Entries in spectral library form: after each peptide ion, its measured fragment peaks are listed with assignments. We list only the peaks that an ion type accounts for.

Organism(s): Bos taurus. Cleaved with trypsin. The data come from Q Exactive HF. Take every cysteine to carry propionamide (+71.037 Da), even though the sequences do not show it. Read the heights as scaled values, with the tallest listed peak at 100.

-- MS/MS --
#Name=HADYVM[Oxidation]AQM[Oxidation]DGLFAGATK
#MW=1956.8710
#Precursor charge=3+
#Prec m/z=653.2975
peak	m/z	INTENSITY (%)	annotation
1	586.262	100	b5
2	733.293	42	b6
3	367.150	39	b6(2+)
4	879.448	37	y9
5	594.318	33	y6
6	1026.495	31	y10
7	376.219	30	y4
8	804.330	27	b7
9	447.256	27	y5
10	487.193	27	b4
11	604.295	25	y12-18(2+)
12	248.159	24	y2
13	200.104	17	internal AGA
Confidence: secure